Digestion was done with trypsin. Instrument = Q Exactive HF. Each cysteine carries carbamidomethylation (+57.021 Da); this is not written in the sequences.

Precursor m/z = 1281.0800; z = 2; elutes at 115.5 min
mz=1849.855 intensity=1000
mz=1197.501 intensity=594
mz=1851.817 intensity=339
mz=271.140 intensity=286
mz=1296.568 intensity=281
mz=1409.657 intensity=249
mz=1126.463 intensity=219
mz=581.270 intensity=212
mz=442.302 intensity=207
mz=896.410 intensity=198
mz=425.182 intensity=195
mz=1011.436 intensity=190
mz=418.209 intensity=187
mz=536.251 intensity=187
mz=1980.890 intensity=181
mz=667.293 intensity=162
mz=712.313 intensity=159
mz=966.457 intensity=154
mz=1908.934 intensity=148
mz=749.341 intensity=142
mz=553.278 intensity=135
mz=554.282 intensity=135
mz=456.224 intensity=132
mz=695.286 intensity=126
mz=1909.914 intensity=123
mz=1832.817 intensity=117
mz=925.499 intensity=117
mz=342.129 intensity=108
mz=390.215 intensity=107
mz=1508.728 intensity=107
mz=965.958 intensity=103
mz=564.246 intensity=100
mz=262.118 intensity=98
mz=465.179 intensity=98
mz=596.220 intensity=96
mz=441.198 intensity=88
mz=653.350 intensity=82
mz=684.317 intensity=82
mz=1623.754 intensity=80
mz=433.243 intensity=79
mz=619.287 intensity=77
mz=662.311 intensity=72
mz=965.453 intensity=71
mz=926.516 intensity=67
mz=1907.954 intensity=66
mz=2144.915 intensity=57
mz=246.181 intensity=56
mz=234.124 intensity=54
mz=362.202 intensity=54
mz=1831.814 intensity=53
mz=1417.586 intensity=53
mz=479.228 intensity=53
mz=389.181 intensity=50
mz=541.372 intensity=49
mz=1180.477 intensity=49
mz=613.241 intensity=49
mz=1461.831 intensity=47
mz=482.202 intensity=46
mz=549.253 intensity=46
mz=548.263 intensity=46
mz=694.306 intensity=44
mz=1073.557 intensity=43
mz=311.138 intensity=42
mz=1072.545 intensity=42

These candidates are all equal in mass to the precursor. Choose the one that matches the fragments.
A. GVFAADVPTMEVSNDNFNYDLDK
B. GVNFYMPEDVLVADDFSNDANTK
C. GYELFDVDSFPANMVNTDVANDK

It is B, GVNFYMPEDVLVADDFSNDANTK. Count the b and y ions that match: 0 for A, 19 for B and 0 for C.

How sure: 99%
Explained peaks: 362.20 [y(3)]; 433.24 [y(4)]; 548.26 [y(5)]; 662.31 [y(6)]; 749.34 [y(7)]; 896.41 [y(8)]; 1011.44 [y(9)]; 1126.46 [y(10)]; 1197.50 [y(11)]; 1296.57 [y(12)]; 1409.66 [y(13)]; 1508.73 [y(14)]; 1623.75 [y(15)]; 1849.86 [y(17)]; 1980.89 [y(18)]; 271.14 [b(3)]; 418.21 [b(4)]; 581.27 [b(5)]; 712.31 [b(6)]; 1180.48 [y(11)-NH3]; 1831.81 [y(17)-H2O]; 1832.82 [y(17)-NH3]; 564.25 [b(5)-NH3]; 694.31 [b(6)-H2O]; 695.29 [b(6)-NH3]; 390.22 [a(4)]; 553.28 [a(5)]; 684.32 [a(6)]; 234.12 [internal-NF-CO]; 262.12 [internal-NF]; 311.14 [internal-FY]; 342.13 [internal-PED]; 425.18 [internal-NFY]; 441.20 [internal-PEDV]; 554.28 [internal-PEDVL]; 653.35 [internal-PEDVLV]